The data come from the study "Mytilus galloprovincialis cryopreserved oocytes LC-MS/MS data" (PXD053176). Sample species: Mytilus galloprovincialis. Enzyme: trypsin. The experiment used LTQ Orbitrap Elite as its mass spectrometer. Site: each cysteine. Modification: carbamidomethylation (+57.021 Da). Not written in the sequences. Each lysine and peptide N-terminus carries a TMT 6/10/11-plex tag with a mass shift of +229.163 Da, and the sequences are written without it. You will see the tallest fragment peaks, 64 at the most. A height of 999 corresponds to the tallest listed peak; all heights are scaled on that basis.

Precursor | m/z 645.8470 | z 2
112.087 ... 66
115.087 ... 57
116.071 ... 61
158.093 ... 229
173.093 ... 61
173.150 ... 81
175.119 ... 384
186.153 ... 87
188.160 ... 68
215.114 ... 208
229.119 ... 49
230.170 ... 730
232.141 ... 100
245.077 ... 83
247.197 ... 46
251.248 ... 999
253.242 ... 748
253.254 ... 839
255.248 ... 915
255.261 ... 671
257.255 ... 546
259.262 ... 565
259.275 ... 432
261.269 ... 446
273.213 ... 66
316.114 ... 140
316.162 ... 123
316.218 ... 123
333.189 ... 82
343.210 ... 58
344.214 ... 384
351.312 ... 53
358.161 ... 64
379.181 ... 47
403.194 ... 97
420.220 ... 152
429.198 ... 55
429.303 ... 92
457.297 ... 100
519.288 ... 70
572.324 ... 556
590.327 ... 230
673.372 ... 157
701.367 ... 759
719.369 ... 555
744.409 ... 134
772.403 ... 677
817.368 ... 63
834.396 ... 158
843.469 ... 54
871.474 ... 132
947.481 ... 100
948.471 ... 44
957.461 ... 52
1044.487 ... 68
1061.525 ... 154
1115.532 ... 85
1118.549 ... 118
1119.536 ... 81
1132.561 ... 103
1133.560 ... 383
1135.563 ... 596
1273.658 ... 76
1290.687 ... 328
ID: NLDEAVSTGR (99%)
Modified residues: only the fixed ones | Intensity explained: 44% | Backbone bonds with an ion: 9 of 9 | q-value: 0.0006 | Protein: VWFD domain-containing protein (MGAL_10B075027, A0A8B6DL53) | Position in protein: 186-195 | Species: Mytilus galloprovincialis
Fragment annotation: 112.087 [imm. R-NH3] | 158.093 [y1-NH3] | 175.119 [y1] | 215.114 [y2-NH3] | 230.170 [cleaved tag] | 232.141 [y2] | 316.114 [int DEA] | 316.162 [y3-NH3] | 316.218 [a1] | 333.189 [y3] | 344.214 [b1] | 358.161 [int LDE] | 403.194 [y4-NH3] | 420.220 [y4] | 429.198 [int LDEA] | 429.303 [a2] | 457.297 [b2] | 519.288 [y5] | 572.324 [b3] | 590.327 [y6] | 673.372 [a4] | 701.367 [b4] | 719.369 [y7] | 744.409 [a5] | 772.403 [b5] | 817.368 [y8-NH3] | 834.396 [y8] | 871.474 [b6] | 947.481 [y9] | 1290.687 [p]